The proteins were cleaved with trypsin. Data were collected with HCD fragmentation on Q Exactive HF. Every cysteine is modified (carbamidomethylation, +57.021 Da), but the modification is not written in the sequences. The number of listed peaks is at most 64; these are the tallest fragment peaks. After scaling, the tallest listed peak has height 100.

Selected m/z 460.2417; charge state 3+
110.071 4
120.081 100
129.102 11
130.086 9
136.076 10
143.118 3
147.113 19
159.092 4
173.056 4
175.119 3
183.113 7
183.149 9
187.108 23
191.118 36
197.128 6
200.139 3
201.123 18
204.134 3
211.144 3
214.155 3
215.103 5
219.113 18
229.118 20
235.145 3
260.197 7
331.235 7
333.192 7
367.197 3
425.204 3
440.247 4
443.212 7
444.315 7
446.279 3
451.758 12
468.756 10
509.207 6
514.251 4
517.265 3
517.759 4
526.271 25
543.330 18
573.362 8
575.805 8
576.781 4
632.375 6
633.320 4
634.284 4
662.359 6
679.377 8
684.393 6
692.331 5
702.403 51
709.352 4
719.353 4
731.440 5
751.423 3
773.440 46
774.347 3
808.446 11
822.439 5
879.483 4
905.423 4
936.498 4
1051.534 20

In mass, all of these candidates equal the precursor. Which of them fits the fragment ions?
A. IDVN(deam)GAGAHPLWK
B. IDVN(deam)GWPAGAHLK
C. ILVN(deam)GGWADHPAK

Choose A, IDVN(deam)GAGAHPLWK. The b and y ions that match come to 16 for A, 12 for B and 3 for C.

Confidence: 0.99
Peaks accounted for: 110.07 is imm(H), 129.10 is y1-18, 130.09 is y1-17, 147.11 is y1, 159.09 is imm(W), 201.12 is a2, 229.12 is b2, 333.19 is y2, 425.20 is b4-18, 440.25 is y8^2, 443.21 is b4, 446.28 is y3, 468.76 is y9^2, 517.76 is y10-17^2, 526.27 is y10^2, 543.33 is y4, 575.81 is y11^2, 633.32 is y12^2, 751.42 is y6, 808.45 is y7, 879.48 is y8, 936.50 is y9, 1051.53 is y10